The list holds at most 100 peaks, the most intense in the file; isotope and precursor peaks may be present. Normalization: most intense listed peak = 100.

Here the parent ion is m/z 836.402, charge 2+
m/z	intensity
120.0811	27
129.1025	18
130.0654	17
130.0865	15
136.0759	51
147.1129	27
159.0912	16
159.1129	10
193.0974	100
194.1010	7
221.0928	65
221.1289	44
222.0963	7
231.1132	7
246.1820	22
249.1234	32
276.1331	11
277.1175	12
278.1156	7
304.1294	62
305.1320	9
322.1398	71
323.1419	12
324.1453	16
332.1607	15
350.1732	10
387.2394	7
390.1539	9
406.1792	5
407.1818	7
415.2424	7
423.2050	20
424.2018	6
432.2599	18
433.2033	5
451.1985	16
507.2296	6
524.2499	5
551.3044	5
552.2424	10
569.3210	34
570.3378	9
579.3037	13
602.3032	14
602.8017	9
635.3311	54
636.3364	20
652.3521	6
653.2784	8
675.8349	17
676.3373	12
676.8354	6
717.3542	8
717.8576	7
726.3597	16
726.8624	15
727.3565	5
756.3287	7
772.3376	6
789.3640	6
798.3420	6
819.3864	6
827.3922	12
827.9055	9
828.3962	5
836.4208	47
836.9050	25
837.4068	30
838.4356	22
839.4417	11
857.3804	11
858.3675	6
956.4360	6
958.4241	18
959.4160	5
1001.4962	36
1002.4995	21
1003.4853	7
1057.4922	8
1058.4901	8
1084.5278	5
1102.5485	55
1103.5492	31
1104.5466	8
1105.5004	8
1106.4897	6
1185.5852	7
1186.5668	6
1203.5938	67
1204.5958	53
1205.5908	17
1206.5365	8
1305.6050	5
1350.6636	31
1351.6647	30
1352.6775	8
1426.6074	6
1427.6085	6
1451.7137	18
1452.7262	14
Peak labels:
mz,ion
129.1025,y1-18
130.0865,y1-17
136.0759,immonium Y
147.1129,y1
159.0912,immonium W
193.0974,a2
194.1010,a2 13C
221.0928,b2
222.0963,b2 13C
246.1820,y2
304.1294,b3-18
305.1320,b3-18 13C
322.1398,b3
323.1419,b3 13C
324.1453,internal-HW
432.2599,y3
569.3210,y4
675.8349,y10^2
676.3373,y10^2 13C
676.8354,y10^2 13C2
717.3542,y11-18^2
717.8576,y11-18^2 13C
726.3597,y11^2
726.8624,y11^2 13C
827.3922,precursor-18^2
1350.6636,y10
1351.6647,y10 13C
1352.6775,y10 13C2
1426.6074,b11
1427.6085,b11 13C
1451.7137,y11
1452.7262,y11 13C
Best hit: GYTLTSYWMHWVK
Confidence: 0.99
Could also be: none
Mods: none | Elemental formula: C81H110N18O19S | Bonds covered: 6 of 12 | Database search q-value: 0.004 | Neutral mass: 1670.789 Da | Specificity: one end was not made by the enzyme | Order not fixed by the main ion series: G1-Y2, L4-M9

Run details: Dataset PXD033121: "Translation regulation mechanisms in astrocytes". Biological source: Mus musculus. The digestion used trypsin. The peptide ions were fragmented by HCD; the mass spectrometer was Q Exactive HF.